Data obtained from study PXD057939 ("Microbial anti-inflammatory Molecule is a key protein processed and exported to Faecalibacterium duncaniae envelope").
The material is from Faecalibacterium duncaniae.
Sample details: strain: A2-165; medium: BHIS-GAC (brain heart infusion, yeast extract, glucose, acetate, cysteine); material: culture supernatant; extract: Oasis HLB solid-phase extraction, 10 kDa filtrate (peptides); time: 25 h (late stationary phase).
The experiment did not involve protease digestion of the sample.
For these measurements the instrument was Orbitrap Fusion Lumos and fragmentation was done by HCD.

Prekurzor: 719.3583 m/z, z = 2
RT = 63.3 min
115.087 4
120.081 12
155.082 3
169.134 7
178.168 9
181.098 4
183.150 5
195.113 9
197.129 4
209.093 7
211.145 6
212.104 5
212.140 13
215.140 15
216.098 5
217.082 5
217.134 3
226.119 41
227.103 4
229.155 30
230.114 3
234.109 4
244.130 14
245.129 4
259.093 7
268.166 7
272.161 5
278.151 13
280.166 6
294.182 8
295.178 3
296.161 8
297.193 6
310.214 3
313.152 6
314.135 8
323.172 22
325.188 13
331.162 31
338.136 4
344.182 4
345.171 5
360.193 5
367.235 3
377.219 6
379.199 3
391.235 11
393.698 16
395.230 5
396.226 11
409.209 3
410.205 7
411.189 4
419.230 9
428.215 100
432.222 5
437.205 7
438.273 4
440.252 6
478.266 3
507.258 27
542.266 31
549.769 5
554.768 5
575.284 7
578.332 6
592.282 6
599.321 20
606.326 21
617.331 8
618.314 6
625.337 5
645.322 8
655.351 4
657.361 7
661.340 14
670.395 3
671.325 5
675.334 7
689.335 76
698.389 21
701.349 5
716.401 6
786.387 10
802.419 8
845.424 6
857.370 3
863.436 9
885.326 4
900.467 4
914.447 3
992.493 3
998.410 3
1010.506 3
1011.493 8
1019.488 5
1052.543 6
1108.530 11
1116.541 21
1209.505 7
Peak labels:
234.109	y_2
331.162	y_3
428.215	y_4
575.284	y_5
1019.488	y_9
1116.541	y_10
209.093	b_2
419.230	b_4
617.331	b_6
716.401	b_7
863.436	b_8
1010.506	b_9
216.098	y_2-18
217.082	y_2-17
313.152	y_3-18
314.135	y_3-17
410.205	y_4-18
411.189	y_4-17
1052.543	y_10-64
599.321	b_6-18
698.389	b_7-18
845.424	b_8-18
992.493	b_9-18
181.098	a_2
294.182	a_3
391.235	a_4
278.151	internal PPT-18
296.161	internal PPT
323.172	internal PPQ
395.230	internal PPTV
542.266	internal PPTVM(ox)
592.282	internal PTVM(ox)F
689.335	internal PPTVM(ox)F
120.081	Imm-F
Top candidate: (pyro)-QPLPPTVM(ox)FPPQS
Chance of being right: 0.99
Chemical formula: C67H100N14O19S; Precursor mass error: +0.7 ppm; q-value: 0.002; Protein: Beta-casein (CSN2, P02666); Protein positions: 164-176; Taxon: Bos taurus; Measured neutral mass: 1436.702 Da; Order not shown by the fragments: Q1-P2, P5-T6, Q12-S13